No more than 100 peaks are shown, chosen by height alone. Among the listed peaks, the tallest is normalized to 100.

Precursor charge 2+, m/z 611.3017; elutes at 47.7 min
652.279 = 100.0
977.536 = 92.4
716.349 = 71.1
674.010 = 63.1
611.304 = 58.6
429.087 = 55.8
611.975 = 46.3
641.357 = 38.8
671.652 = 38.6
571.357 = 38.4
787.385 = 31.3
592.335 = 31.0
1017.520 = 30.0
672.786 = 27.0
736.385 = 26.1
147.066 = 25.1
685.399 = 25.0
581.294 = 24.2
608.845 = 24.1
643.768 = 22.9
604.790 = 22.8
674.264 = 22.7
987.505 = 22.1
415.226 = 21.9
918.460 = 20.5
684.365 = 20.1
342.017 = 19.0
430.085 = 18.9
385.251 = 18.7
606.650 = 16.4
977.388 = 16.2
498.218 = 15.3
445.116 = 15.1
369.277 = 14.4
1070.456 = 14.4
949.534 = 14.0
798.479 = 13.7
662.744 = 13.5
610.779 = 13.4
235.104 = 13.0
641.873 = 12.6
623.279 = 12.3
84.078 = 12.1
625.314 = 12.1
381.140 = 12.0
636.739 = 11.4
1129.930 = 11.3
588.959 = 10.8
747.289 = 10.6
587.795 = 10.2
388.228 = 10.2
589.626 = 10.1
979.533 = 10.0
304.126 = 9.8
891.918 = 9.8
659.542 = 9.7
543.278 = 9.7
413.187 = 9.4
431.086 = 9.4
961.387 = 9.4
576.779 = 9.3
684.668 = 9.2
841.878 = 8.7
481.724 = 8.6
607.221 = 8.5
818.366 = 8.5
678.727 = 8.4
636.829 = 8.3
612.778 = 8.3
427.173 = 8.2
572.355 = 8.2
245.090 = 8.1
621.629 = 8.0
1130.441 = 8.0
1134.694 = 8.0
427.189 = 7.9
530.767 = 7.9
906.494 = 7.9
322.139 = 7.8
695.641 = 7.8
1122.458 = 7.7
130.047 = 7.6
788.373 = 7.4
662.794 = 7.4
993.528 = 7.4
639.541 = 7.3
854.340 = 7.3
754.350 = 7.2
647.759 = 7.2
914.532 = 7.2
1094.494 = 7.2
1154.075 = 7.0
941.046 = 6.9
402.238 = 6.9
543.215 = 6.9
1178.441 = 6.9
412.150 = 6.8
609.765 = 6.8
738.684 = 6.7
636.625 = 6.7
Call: YASIPDEDAIK - 90%
Modifications: none; Calculated monoisotopic mass: 1220.5925 Da; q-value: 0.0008; Source protein: Pantothenate kinase (CPM_1817, A0A1N5WKW9); Protein positions: 261-271
Assignments: b(2) 235.104, b(3)-H2O 304.126, b(3) 322.139, precursor 2+ 611.304, y(7) 787.385, y(9) 987.505

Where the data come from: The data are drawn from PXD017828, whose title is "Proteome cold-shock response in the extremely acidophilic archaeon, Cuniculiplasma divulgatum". This one is from Cuniculiplasma divulgatum. Sample conditions: strain: S5 (JCM 30642T); material: cells; medium: modified DSMZ medium 88. The digest was prepared with trypsin.